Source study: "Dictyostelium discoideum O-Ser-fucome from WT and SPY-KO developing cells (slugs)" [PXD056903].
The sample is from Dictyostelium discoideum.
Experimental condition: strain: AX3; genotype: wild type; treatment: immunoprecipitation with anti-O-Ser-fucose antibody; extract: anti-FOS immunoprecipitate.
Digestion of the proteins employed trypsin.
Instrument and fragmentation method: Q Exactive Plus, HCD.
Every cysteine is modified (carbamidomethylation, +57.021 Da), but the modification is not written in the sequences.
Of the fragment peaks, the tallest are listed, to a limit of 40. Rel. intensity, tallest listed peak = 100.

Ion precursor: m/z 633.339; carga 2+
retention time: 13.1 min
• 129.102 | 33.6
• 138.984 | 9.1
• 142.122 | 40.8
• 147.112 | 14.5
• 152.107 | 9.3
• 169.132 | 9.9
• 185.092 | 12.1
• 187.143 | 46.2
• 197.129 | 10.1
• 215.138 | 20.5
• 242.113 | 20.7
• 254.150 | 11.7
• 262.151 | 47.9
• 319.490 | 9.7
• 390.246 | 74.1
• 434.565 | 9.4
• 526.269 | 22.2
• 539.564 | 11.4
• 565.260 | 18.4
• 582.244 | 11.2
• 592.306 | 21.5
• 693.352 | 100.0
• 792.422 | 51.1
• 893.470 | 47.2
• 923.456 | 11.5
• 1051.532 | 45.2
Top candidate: LTGTTVTSDSRK
Match confidence: very high
Molecular formula: C51H92N16O21; Calculated monoisotopic mass: 1264.6623 Da; Intensity explained: 69%; Protein: Proteasomal ubiquitin receptor ADRM1 homolog (adrm1-1, Q556N5); Protein positions: 17-28; Taxon: Dictyostelium discoideum; Observed mass: 1264.663 Da
Peak identities:
ion	m/z
y1 +K	147.112
y3 +SR	390.246
y5 +SD	592.306
y6 +T	693.352
y7 +V	792.422
y8 +T	893.470
y10 +GT	1051.532
y10^2	526.269
b2 +LT	215.138
y1-H2O	129.102
b2-H2O	197.129
b3-H2O	254.150
a2	187.143